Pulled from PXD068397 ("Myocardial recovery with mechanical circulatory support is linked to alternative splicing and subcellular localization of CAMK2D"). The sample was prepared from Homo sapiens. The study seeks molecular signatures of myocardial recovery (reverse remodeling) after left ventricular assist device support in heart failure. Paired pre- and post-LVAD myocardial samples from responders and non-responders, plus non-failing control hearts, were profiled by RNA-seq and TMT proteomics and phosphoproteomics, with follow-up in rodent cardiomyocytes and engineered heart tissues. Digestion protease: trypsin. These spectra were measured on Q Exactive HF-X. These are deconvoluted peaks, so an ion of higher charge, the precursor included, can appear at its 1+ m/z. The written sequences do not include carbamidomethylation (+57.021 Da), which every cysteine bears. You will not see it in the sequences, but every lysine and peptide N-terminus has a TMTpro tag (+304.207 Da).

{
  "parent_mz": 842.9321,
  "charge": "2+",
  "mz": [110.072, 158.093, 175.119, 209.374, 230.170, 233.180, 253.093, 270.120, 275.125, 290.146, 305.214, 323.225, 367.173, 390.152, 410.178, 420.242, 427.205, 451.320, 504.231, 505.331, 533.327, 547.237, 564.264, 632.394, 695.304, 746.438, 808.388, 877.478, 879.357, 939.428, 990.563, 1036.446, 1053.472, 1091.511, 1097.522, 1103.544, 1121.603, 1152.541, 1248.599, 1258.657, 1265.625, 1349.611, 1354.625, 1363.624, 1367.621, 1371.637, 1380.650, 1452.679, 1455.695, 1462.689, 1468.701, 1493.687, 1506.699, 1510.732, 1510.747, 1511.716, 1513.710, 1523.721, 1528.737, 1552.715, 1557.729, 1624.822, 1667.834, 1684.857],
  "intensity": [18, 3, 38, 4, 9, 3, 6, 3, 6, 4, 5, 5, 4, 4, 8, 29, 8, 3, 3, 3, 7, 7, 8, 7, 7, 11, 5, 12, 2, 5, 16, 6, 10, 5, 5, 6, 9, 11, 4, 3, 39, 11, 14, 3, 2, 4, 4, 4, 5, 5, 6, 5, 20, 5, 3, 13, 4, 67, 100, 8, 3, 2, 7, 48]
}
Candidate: DIVNMLMHHDR
Certainty: 99%
Runners-up: none found
Modified residues: only the fixed ones
Monoisotopic mass: 1683.8510 Da
Precursor error: -0.8 ppm
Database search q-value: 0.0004
Residues the ladder does not order: none
Ions assigned: 110.072 -> Imm-H; 158.093 -> y1-NH3; 175.119 -> y1; 253.093 -> internal-HD; 275.125 -> internal-HH; 290.146 -> y2; 305.214 -> intact tag; 390.152 -> internal-HHD; 410.178 -> y3-NH3; 420.242 -> b1; 427.205 -> y3; 505.331 -> a2; 533.327 -> b2; 547.237 -> y4-NH3; 564.264 -> y4; 632.394 -> b3; 695.304 -> y5; 746.438 -> b4; 808.388 -> y6; 877.478 -> b5; 939.428 -> y7; 990.563 -> b6; 1036.446 -> y8-NH3; 1053.472 -> y8; 1121.603 -> b7; 1152.541 -> y9; 1248.599 -> y10-NH3; 1258.657 -> b8; 1265.625 -> y10; 1510.747 -> b10; 1684.857 -> precursor